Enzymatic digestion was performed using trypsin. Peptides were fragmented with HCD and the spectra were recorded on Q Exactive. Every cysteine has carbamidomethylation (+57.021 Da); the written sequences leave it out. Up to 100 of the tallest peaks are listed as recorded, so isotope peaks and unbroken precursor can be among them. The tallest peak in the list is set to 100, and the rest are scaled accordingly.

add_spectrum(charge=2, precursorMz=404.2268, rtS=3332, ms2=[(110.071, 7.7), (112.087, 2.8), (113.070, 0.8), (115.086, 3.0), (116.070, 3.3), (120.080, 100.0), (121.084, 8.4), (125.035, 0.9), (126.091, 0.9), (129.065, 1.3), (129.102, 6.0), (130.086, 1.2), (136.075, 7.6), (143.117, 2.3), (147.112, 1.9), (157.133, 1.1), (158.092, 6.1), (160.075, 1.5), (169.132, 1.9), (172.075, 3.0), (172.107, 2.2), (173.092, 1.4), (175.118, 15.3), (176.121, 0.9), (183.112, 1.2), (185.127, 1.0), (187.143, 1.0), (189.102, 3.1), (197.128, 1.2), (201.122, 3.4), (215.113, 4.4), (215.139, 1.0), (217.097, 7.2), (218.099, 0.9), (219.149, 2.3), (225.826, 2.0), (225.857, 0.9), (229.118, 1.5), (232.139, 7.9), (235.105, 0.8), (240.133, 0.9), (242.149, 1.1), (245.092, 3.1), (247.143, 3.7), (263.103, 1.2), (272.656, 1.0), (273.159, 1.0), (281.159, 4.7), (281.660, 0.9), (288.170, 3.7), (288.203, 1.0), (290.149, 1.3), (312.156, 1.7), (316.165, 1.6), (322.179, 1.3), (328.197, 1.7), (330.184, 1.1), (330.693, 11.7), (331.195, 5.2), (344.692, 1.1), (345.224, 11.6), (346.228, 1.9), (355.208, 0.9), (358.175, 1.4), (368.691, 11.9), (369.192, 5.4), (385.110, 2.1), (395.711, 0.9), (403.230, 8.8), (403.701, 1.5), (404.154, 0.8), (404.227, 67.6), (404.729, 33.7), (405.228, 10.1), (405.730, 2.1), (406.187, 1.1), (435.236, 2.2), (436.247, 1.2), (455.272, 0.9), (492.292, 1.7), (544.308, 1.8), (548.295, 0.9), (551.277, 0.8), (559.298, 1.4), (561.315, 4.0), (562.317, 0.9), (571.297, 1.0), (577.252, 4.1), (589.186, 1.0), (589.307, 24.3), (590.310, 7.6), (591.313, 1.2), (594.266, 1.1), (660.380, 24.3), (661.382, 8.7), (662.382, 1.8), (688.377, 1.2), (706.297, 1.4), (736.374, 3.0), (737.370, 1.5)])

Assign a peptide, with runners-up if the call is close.
FVS(-h2o)FLGR
Confidence: 0.90

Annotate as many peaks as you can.
112.09 imm. R-NH3, 120.08 imm. F, 121.08 imm. F 13C, 158.09 y1-NH3, 175.12 y1, 176.12 y1 13C, 189.10 internal S(-h2o)F-CO, 215.11 y2-NH3, 217.10 internal S(-h2o)F, 218.10 internal S(-h2o)F 13C, 219.15 a2, 232.14 y2, 247.14 b2, 281.16 y5^2, 281.66 y5^2 13C, 288.17 a3, 316.17 b3, 322.18 y6-NH3^2, 328.20 y3-NH3, 330.69 y6^2, 331.20 y6^2 13C, 345.22 y3, 346.23 y3 13C, 395.71 p-NH3^2, 404.23 p^2, 404.73 p^2 13C, 405.23 p^2 13C2, 405.73 p^2 13C3, 492.29 y4, 561.32 y5, 562.32 y5 13C, 660.38 y6, 661.38 y6 13C, 662.38 y6 13C2

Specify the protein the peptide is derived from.
Importin subunit alpha-1 (KPNA2, P52292), residues 124 to 130.

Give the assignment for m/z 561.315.
The peak at m/z 561.315 belongs to y5, i.e. the last 5 residues (SFLGR), charge 1+.